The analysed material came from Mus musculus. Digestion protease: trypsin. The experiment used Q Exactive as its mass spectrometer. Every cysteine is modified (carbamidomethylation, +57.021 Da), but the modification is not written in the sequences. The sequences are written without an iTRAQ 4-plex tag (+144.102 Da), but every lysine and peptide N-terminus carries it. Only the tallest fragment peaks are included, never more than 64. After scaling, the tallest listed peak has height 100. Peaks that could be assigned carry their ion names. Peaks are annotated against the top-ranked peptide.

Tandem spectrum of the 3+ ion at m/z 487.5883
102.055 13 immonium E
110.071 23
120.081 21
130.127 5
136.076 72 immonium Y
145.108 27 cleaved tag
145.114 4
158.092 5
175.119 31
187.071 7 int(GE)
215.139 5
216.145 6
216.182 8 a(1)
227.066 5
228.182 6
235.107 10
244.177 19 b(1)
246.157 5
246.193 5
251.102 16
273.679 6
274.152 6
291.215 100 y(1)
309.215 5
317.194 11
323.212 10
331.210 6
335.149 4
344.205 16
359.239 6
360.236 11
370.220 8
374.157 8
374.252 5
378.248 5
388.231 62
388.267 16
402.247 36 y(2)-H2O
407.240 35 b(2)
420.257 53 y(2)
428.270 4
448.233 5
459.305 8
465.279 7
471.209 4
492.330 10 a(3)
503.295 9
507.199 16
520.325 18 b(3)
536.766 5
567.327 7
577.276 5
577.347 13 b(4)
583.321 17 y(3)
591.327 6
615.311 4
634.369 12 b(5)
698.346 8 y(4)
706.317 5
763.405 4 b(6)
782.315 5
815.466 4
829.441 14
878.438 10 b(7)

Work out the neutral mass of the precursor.
With 1.00728 as the proton mass, (m/z − 1.00728) × 3 = 1459.743 Da.

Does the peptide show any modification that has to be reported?
Nope.

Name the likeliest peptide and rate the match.
VYIGGEDYEK
Confidence: 99%

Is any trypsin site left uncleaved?
Missed cleavages: none.